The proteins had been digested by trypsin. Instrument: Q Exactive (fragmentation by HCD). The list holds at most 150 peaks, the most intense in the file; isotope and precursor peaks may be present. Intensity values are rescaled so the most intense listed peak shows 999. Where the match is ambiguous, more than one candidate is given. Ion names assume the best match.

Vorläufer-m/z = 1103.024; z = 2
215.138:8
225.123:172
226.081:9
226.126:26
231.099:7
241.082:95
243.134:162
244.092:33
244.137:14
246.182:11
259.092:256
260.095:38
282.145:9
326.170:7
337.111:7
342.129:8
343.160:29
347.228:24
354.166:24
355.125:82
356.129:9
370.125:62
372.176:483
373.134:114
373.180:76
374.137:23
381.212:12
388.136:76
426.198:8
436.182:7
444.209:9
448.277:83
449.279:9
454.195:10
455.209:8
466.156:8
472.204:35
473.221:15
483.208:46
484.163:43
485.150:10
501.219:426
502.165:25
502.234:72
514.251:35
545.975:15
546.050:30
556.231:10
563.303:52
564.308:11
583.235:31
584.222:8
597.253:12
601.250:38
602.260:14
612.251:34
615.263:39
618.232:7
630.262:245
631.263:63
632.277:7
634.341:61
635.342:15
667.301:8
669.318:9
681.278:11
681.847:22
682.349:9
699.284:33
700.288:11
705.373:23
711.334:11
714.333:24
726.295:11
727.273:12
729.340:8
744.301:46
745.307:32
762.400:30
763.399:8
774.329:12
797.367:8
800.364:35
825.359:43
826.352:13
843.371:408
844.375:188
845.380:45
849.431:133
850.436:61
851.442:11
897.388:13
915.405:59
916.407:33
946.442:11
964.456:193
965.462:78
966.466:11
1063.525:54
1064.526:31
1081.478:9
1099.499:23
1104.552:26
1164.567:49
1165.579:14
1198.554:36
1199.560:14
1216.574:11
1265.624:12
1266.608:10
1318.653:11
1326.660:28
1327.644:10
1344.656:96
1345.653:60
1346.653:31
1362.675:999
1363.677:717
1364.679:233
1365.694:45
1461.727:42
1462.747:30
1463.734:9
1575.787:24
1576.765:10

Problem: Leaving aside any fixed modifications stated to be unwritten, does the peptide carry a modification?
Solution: Yes. Present: acetylation on the N-terminus.

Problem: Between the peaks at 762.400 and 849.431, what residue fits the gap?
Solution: Between the peaks lies a gap of 87.031, matching serine (S), for which the residue mass is 87.032.

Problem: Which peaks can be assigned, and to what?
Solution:
246.182 y2
347.228 y3
448.277 y4
563.303 y5
634.341 y6
705.373 y7
762.400 y8
849.431 y9
964.456 y10
1063.525 y11
1164.567 y12
1265.624 y13
1362.675 y14
681.847 y14++
1575.787 y16
243.134 b2
372.176 b3
501.219 b4
630.262 b5
744.301 b6
843.371 b7
946.442 y10-H2O
1344.656 y14-H2O
225.123 b2-H2O
354.166 b3-H2O
483.208 b4-H2O
612.251 b5-H2O
726.295 b6-H2O
727.273 b6-NH3
825.359 b7-H2O
826.352 b7-NH3
215.138 a2
473.221 a4
226.081 int(EN-H2O)
231.099 int(EE-CO)
241.082 int(EE-H2O)
244.092 int(EN)
259.092 int(EE)
343.160 int(ENV)
355.125 int(EEN-H2O)
370.125 int(EEE-H2O)
373.134 int(EEN)
388.136 int(EEE)
472.204 int(EENV)
514.251 int(PTTVD)
226.126 b2-H2O M+1
244.137 b2 M+1
260.095 int(EE) M+1
356.129 int(EEN-H2O) M+1
373.180 b3 M+1
374.137 int(EEN) M+1
449.279 y4 M+1
564.308 y5 M+1
631.263 b5 M+1
635.342 y6 M+1
682.349 y14++ M+1
745.307 b6 M+1
763.399 y8 M+1
844.375 b7 M+1
845.380 b7 M+2
850.436 y9 M+1
851.442 y9 M+2
965.462 y10 M+1
966.466 y10 M+2
1064.526 y11 M+1
1165.579 y12 M+1
1345.653 y14-H2O M+1
1346.653 y14-H2O M+2
1363.677 y14 M+1
1364.679 y14 M+2
1365.694 y14 M+3

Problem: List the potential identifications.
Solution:
1. (+42.01)-SIEEENVPTTVDSGAADTTVK - 99%

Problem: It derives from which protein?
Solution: Histone H1.2 (At2g30620, P26569), residues 2 to 22; number of other genes with the same peptide: 2.

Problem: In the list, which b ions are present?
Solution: b2, b3, b4, b5, b6 and b7.

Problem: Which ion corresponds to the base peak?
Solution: m/z 1362.675 is labelled y14, which refers to the last 14 residues (PTTVDSGAADTTVK), charge 1+.

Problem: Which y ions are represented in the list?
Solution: y2, y3, y4, y5, y6, y7, y8, y9, y10, y11, y12, y13, y14 and y16.